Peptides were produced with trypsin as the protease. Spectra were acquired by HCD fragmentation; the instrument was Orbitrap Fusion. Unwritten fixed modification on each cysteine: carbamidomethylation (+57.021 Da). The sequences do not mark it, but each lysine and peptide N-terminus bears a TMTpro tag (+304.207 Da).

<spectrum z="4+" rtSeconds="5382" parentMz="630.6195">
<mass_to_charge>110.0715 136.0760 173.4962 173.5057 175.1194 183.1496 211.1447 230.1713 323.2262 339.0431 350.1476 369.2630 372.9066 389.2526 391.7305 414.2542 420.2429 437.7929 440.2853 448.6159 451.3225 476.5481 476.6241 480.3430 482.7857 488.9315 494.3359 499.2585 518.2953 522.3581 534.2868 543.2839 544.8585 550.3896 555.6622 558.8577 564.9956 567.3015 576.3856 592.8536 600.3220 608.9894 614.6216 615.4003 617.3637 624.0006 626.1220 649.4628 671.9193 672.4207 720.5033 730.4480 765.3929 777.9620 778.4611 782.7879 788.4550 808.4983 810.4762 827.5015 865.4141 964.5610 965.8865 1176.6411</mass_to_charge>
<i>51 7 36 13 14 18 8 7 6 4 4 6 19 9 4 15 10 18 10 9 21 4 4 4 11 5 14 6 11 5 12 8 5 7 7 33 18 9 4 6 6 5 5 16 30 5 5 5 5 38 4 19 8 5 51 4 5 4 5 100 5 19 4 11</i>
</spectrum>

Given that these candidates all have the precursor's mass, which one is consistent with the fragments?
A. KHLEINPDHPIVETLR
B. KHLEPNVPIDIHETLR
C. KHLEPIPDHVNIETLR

KHLEINPDHPIVETLR, labeled A.

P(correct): 99%
Ion assignments:
- 827.5015: y7+
- 110.0715: immonium H
- 778.4611: b8++
- 672.4207: b6++
- 558.8577: b4++
- 617.3637: y5+
- 964.5610: y8+
- 730.4480: y6+
- 372.9066: b4+++
- 437.7929: b2++
- 183.1496: PI-CO internal
- 564.9956: b9+++
- 615.4003: b5++
- 414.2542: y7++
- 175.1194: y1+
- 494.3359: b3++
- 482.7857: y8++
- 1176.6411: y10+
- 518.2953: y4+
- 389.2526: y3+
- 448.6159: b6+++
- 211.1447: PI internal
- 369.2630: b1++
- 626.1220: precursor-H2O++++
- 810.4762: y7-NH3+
- 350.1476: PDH internal